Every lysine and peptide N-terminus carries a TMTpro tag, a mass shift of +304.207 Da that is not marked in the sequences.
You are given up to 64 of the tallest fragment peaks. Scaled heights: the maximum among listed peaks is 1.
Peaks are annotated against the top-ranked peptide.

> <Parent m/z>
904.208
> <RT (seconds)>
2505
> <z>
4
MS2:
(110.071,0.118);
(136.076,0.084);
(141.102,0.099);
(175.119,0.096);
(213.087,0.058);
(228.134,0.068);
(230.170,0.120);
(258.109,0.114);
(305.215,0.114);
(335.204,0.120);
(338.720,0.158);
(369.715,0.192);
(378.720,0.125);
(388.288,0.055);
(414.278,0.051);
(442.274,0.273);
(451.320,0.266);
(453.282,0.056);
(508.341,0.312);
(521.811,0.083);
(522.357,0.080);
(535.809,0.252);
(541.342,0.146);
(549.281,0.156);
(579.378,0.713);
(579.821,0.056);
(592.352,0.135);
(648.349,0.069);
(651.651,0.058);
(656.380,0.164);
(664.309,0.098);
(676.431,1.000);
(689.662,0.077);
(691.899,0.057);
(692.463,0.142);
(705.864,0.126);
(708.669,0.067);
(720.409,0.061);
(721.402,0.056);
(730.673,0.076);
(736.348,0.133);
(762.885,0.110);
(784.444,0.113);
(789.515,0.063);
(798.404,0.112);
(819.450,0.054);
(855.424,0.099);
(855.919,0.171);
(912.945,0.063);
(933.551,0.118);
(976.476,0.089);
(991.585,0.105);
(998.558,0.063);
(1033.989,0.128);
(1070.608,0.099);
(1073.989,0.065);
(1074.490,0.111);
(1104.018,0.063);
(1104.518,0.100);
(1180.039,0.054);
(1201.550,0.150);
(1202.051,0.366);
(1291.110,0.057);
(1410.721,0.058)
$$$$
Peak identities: 451.32 = y1 +K, 508.34 = y2 +G, 579.38 = y3 +A, 676.43 = y4 +P, 338.72 = y4^2, 789.52 = y5 +I, 579.82 = b9^2, 648.35 = b10^2 +H, 1410.72 = b11 +D, 705.86 = b11^2, 762.89 = b12^2 +N, 798.40 = b13^2 +A, 855.42 = b14^2 +N, 976.48 = b17^2 +GGQ, 1033.99 = b18^2 +N[Deamidated], 689.66 = b18^3, 708.67 = b19^3 +G, 1291.11 = b23^2, 1104.02 = b20-H2O^2, 1104.52 = b20-NH3^2, 228.13 = internal VQ, 258.11 = internal QE, 110.07 = imm(H), 305.22 = whole tag, 855.92 = b14^2 isotope
Proposed sequence: GRGGPPGQFHDNANGGQN[Deamidated]GTVQEIMIPAGK
Assignment confidence: 60%
Also possible: GRGGPPGQFHDNAN[Deamidated]GGQNGTVQEIMIPAGK (confidence 35%)
Localization is not certain.
Source protein: Far upstream element-binding protein 2 (KHSRP, Q92945)
Protein's organism: Homo sapiens

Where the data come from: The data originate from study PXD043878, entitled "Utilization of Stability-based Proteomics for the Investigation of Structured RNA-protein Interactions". Sample species: Homo sapiens. Recorded for this sample: strain: LNCaP; material: nuclear lysate. The proteins were cleaved with trypsin. Acquisition: HCD on Orbitrap Exploris 480.